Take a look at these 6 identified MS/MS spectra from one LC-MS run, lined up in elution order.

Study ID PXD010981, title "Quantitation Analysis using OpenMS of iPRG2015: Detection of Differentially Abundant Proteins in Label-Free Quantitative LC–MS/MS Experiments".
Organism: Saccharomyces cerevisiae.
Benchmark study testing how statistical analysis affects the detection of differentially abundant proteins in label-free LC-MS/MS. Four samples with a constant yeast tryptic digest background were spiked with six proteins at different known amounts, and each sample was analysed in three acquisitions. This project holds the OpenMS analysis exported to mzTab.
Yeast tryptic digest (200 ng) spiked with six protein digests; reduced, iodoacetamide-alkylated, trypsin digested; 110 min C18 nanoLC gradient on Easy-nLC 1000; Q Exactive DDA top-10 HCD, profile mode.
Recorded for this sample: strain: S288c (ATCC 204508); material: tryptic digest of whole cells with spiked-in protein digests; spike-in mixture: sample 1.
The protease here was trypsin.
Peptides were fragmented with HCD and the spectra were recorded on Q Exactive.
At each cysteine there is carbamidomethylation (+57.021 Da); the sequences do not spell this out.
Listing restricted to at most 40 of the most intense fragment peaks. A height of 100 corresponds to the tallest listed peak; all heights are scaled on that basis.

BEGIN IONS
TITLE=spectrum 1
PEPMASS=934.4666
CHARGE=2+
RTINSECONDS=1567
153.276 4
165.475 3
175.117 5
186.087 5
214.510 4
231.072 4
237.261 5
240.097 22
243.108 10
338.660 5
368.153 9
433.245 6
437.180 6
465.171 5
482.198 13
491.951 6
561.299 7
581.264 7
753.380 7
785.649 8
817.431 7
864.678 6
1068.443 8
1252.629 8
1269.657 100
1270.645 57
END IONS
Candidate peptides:
* EQQNVPVQQQQQGQTK [strong, 90%]
Peak annotations: 186.087 int. QG; 240.097 b2-H2O; 243.108 int. QN; 368.153 b3-H2O; 433.245 y4; 482.198 b4-H2O; 561.299 y5; 581.264 b5-H2O; 817.431 y7; 1252.629 y11-NH3; 1269.657 y11

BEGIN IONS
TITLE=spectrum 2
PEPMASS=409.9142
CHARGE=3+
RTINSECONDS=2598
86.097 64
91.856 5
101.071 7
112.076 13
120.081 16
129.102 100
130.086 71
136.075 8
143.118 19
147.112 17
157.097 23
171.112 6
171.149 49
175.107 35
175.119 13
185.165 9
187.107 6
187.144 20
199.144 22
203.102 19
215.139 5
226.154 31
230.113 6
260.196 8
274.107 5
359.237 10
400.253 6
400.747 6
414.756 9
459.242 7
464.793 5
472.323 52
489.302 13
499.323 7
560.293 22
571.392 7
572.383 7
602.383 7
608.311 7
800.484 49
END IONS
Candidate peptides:
* TTPKPTLTQLK [very strong, 99%]
Peak annotations: 86.097 imm(L/I); 101.071 imm(Q); 129.102 y1-H2O; 130.086 y1-NH3; 147.112 y1; 175.107 a2; 203.102 b2; 260.196 y2; 400.747 y7^2; 464.793 y8^2; 489.302 y4; 602.383 y5; 800.484 y7

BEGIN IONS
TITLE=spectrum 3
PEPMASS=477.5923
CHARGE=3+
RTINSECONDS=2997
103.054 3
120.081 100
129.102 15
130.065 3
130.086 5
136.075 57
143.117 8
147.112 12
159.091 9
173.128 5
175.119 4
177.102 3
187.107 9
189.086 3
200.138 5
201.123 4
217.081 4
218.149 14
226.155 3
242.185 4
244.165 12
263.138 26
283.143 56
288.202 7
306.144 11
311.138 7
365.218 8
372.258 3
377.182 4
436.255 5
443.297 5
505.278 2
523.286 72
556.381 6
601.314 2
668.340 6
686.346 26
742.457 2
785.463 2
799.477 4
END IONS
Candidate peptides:
* LSESNTGWLAKPK [strong, 90%]
Peak annotations: 129.102 y1-H2O; 130.086 y1-NH3; 147.112 y1; 159.091 imm(W); 173.128 a2; 201.123 b2; 226.155 y2-H2O; 244.165 y2; 372.258 y3; 443.297 y4; 556.381 y5; 742.457 y6; 799.477 y7

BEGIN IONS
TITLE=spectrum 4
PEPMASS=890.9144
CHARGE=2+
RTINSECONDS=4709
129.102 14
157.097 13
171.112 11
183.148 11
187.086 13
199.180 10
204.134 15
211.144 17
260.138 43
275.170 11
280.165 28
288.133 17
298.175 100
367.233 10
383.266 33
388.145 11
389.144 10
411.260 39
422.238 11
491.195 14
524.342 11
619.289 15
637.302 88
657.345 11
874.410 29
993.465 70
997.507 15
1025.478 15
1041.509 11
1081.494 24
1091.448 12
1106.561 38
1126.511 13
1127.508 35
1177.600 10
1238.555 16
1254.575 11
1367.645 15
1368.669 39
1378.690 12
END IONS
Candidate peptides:
* TWDSNAITPGTPFMDK [strong, 90%]
Peak annotations: 129.102 y1-H2O; 260.138 a2; 288.133 b2; 388.145 int. DSNA; 389.144 int. WDS; 491.195 int. PFMD; 619.289 y5-H2O; 637.302 y5; 874.410 y8-H2O; 993.465 y9; 1025.478 b10-H2O; 1106.561 y10; 1126.511 b11-H2O; 1127.508 b11-NH3; 1177.600 y11; 1378.690 y13

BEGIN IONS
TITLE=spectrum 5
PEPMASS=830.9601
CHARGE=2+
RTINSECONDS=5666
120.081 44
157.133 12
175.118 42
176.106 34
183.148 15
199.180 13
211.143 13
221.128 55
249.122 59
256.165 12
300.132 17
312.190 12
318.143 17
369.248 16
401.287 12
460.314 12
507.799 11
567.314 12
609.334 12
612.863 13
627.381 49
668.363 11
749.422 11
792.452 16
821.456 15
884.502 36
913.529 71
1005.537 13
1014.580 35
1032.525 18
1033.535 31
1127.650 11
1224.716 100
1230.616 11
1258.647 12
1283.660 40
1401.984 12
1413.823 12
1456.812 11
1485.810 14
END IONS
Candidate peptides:
* FTSTPITPNEILSLK [strong, 90%]
Peak annotations: 120.081 imm(F); 183.148 int. PI-CO; 211.143 int. PI; 221.128 a2; 249.122 b2; 312.190 int. TPI; 318.143 b3-H2O; 460.314 y4; 507.799 y9^2; 567.314 int. PNEIL; 612.863 y11^2; 913.529 y8; 1014.580 y9; 1127.650 y10; 1224.716 y11

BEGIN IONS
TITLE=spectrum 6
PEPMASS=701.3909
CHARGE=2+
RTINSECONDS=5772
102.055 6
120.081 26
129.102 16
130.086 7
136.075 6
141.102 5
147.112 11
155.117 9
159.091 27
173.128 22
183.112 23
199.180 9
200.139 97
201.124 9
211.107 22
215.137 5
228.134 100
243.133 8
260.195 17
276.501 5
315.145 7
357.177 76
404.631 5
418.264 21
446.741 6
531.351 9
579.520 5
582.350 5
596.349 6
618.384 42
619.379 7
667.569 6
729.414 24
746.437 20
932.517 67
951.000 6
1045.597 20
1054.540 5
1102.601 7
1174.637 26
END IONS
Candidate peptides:
* NLEIWQSLGTLK [very strong, 99%]
Peak annotations: 102.055 imm(E); 129.102 y1-H2O; 130.086 y1-NH3; 147.112 y1; 159.091 imm(W); 173.128 int. SL-CO; 183.112 int. SL-H2O; 200.139 a2; 201.124 int. SL; 211.107 b2-NH3; 215.137 int. TL; 228.134 b2; 243.133 int. LE; 260.195 y2; 315.145 int. WQ; 357.177 b3; 418.264 y4; 531.351 y5; 618.384 y6; 729.414 y7-NH3; 746.437 y7; 932.517 y8; 1045.597 y9; 1174.637 y10